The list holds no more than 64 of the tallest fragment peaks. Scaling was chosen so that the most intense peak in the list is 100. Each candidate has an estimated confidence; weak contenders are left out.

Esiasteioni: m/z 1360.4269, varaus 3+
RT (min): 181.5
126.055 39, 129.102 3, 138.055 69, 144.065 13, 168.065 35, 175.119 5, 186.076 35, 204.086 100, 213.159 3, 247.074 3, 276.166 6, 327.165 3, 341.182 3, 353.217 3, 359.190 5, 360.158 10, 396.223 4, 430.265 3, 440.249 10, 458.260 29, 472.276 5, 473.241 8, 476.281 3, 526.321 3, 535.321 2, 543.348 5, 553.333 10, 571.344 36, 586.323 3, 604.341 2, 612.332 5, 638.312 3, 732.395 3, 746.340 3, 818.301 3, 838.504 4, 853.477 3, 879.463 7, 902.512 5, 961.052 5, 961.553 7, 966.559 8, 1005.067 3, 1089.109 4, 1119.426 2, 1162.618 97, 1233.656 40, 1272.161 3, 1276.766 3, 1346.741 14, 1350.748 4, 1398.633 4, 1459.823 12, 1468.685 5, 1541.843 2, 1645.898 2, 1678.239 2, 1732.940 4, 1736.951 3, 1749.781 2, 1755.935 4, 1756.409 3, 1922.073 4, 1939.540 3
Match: [+42.0106]-QPKVLSSAIQVAGAPLVTATTTAVSSVLLAPSVFQQTVTR
Confidence: 0.90
PTMs: acetylation on the N-terminus | Chemical formula: C182H308N48O57 | Calculated monoisotopic mass: 4078.2678 Da | Explained intensity: 29% | Measured neutral mass: 4078.259 Da | Order taken from the database: Q1-K3, V4-A8, Q10-T22, A23-V24, S25-V27, P31-V33, T37-V38
Annotated peaks:
1162.618 → y(10)
1233.656 → y(11)
1346.741 → y(12)
1459.823 → y(13)
966.559 → b(9)
879.463 → y(7)
276.166 → y(2)
175.119 → y(1)
359.190 → internal LSSA
1732.940 → y(16)
1089.109 → b(22)++
396.223 → b(3)
476.281 → y(4)
732.395 → y(6)
853.477 → b(8)
604.341 → y(5)

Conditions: Organism(s): Homo sapiens. The sample: method: strong cation exchange fractionation; extract: strong cation exchange peptide fraction; fraction: SCX fraction 4. Fragmented using HCD.